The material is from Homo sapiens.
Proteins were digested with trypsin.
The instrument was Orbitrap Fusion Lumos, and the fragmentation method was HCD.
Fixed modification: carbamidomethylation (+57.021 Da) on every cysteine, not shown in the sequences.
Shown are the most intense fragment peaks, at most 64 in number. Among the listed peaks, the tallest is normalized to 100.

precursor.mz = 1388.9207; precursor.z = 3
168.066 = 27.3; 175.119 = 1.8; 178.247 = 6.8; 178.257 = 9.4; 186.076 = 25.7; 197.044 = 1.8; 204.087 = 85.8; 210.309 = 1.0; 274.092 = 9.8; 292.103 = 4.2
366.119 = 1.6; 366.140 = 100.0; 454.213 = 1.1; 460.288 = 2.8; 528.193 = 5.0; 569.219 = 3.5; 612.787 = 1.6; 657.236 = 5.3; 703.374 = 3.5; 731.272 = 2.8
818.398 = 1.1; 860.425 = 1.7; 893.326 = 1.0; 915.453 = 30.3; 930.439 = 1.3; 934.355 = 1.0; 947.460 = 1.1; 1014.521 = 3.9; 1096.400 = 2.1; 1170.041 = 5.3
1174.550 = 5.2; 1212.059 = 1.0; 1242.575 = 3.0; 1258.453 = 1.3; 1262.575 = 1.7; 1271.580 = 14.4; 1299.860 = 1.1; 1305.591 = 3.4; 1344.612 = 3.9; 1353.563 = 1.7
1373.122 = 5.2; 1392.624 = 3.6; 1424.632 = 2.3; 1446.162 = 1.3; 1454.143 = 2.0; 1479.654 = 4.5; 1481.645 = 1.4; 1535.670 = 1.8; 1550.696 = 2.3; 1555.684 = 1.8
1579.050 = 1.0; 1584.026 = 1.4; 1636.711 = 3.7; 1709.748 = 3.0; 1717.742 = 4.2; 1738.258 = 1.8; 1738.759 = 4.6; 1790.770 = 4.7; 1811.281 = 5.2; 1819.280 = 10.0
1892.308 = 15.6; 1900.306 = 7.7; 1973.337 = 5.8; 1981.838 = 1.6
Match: GLTFQQNASSMCVPDQDTAIR with an N-glycan of about 1826 Da, composition not settled
Reliability: 90%
Labelled peaks:
m/z 168.066: HexNAc-2H2O
m/z 175.119: y1
m/z 186.076: HexNAc-H2O
m/z 204.087: HexNAc
m/z 366.140: HexHexNAc
m/z 460.288: y4
m/z 528.193: Hex2HexNAc
m/z 703.374: y6
m/z 818.398: y7
m/z 860.425: b8
m/z 915.453: y8
m/z 930.439: b9-NH3
m/z 947.460: b9
m/z 1014.521: y9
m/z 1170.041: Y0^2+
m/z 1174.550: y10
m/z 1271.580: Y1^2+
m/z 1305.591: y11
m/z 1373.122: Y2^2+
m/z 1392.624: y12
m/z 1424.632: b13
m/z 1454.143: Y3^2+
m/z 1479.654: y13
m/z 1550.696: y14
m/z 1636.711: b15